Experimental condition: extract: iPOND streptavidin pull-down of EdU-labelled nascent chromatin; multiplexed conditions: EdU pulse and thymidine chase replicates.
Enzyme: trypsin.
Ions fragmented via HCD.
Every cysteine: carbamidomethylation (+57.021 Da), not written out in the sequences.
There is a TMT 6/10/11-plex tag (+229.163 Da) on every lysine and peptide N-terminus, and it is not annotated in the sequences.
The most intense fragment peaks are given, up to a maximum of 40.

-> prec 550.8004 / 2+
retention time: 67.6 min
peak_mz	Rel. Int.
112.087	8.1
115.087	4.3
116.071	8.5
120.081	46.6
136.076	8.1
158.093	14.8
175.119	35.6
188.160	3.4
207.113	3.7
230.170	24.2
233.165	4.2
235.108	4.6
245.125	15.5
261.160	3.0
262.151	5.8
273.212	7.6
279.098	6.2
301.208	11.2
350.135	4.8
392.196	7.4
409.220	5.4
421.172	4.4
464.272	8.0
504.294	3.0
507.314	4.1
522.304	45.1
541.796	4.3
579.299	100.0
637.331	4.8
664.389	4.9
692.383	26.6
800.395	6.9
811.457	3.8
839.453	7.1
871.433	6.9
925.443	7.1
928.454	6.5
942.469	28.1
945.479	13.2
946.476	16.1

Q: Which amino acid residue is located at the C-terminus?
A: It is arginine (R).

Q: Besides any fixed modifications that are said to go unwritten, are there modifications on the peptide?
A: Modifications to report: none.

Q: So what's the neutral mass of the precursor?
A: Taking the proton mass 1.00728 off the m/z and then multiplying by 2 gives 1099.586 Da.

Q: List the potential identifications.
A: AYDIFSR
Confidence in the match: 99%
Competing matches: none

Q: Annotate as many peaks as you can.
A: 175.12 = y1 | 262.15 = y2 | 409.22 = y3 | 522.30 = y4 | 637.33 = y5 | 800.40 = y6 | 301.21 = b1 | 464.27 = b2 | 579.30 = b3 | 692.38 = b4 | 839.45 = b5 | 158.09 = y1-NH3 | 245.13 = y2-NH3 | 392.20 = y3-NH3 | 504.29 = y4-H2O | 273.21 = a1 | 664.39 = a4 | 811.46 = a5 | 541.80 = prec-H2O^2+ | 207.11 = int FS-CO | 233.17 = int IF-CO | 235.11 = int FS | 261.16 = int IF | 279.10 = int YD | 112.09 = R-NH3 immonium | 120.08 = F immonium | 136.08 = Y immonium | 230.17 = intact tag

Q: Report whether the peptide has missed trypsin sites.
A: Missed cleavages: none.

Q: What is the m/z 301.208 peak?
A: The ion b1 gives the peak at m/z 301.208; it corresponds to the first residue (A), charge 1+.

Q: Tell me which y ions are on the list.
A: y1, y2, y3, y4, y5 and y6.